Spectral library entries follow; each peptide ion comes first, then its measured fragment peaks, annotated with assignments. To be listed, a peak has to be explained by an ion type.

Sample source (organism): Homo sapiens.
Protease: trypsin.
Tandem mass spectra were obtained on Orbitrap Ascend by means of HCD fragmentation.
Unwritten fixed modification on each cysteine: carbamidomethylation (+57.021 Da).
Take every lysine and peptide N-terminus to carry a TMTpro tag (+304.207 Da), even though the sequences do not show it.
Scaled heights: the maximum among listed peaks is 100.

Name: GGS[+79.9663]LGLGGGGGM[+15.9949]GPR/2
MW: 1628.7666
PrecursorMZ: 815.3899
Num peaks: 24
175.12 2 y1+
255.14 3 y2-NH3+
272.17 3 y2+
312.17 2 y3-NH3+
329.19 3 y3+
362.24 3 b1+
419.26 6 b2+
488.28 11 b3-H3PO4+
601.36 5 b4-H3PO4+
640.32 3 y8-CH4SO+
658.38 4 b5-H3PO4+
697.34 5 y9-CH4SO+
761.34 6 y9+
766.40 100 precursor-H3PO4++
771.47 3 b6-H3PO4+
783.39 35 precursor-CH4SO++
806.39 2 precursor-H2O++
810.42 2 y10-CH4SO+
828.49 2 b7-H3PO4+
867.44 7 y11-CH4SO+
874.42 2 y10+
931.44 4 y11+
980.52 9 y12-CH4SO+
1044.52 4 y12+
Match probability: 99%

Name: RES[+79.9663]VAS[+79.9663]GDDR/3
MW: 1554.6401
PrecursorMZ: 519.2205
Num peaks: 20
158.09 6 y1-NH3+
175.12 52 y1+
231.16 6 b1++
273.12 5 y2-NH3+
290.15 100 y2+
295.68 9 b2++
330.19 35 b3-H3PO4++
379.18 4 b3++
379.73 21 b4-H3PO4++
415.25 6 b5-H3PO4++
462.19 7 y4+
464.24 5 b5++
486.56 92 precursor-H3PO4+++
498.75 4 b6-H3PO4++
531.22 11 y5-H3PO4+
573.33 3 b2-NH3+
584.77 29 b8-H3PO4++
602.25 20 y6-H3PO4+
642.28 6 b9-H3PO4++
701.32 12 y7-H3PO4+
Match probability: 99%